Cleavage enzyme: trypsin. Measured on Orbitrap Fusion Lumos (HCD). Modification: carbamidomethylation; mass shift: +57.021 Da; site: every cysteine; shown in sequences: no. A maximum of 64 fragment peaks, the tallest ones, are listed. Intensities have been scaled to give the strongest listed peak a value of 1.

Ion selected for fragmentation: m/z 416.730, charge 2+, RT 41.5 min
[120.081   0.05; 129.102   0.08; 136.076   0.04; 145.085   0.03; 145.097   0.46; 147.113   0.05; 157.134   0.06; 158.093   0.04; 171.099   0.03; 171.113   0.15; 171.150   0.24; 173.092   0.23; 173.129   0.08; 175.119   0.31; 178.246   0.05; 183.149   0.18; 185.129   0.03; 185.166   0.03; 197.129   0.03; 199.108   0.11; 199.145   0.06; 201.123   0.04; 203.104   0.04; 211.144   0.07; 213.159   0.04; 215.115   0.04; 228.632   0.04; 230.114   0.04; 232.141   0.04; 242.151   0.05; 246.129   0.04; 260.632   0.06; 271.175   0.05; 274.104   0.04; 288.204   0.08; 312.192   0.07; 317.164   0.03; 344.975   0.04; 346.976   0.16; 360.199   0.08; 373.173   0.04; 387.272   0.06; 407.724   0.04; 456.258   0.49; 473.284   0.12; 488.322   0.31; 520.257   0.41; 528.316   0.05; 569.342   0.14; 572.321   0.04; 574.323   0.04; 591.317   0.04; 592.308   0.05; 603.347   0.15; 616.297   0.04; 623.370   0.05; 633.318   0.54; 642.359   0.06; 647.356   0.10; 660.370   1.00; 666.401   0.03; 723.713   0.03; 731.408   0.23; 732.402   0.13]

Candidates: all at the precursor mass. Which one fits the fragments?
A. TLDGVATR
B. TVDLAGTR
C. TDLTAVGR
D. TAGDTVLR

It is D, TAGDTVLR.

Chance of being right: 99%
Matched peaks:
  175.119 y1 +R
  288.204 y2 +L
  387.272 y3 +V
  488.322 y4 +T
  603.347 y5 +D
  660.370 y6 +G
  731.408 y7 +A
  173.092 b2 +TA
  230.114 b3 +G
  158.093 y1-NH3
  271.175 y2-NH3
  642.359 y6-H2O
  145.097 a2
  407.724 p-H2O 2+
  173.129 internal TV-CO
  185.166 internal VL-CO
  201.123 internal TV
  213.159 internal VL
  274.104 internal GDT
  373.173 internal GDTV